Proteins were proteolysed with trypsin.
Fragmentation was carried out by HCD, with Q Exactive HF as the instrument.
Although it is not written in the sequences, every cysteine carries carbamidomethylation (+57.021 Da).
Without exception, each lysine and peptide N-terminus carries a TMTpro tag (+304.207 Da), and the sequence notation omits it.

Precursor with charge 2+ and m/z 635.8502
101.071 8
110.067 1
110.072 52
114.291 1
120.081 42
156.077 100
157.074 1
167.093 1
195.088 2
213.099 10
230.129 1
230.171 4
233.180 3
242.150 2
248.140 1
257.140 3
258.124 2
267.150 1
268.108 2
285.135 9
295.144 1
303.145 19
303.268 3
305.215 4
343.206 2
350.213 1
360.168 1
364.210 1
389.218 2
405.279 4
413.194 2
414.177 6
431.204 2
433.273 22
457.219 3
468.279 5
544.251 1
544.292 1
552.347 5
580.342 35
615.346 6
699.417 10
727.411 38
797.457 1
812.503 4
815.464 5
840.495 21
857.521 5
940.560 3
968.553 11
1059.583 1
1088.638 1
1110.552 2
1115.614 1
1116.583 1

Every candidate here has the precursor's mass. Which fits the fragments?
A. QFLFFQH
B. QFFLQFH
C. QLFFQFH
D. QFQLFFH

B, peptide QFFLQFH. Matched b and y fragment ions: 6 for A, 10 for B, 7 for C and 6 for D.

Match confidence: 99%
Ions assigned: imm(Q) 101.07, imm(H) 110.07, imm(F) 120.08, y1 156.08, internal-LQ 242.15, internal-FF-CO 267.15, y2-H2O 285.14, internal-FF 295.14, y2 303.15, cleaved tag 305.22, internal-FLQ 389.22, a1 405.28, y3-H2O 413.19, y3-NH3 414.18, y3 431.20, b1 433.27, y4 544.29, a2 552.35, b2 580.34, a3 699.42, b3 727.41, a4 812.50, b4 840.50, a5 940.56, b5 968.55, b6 1115.61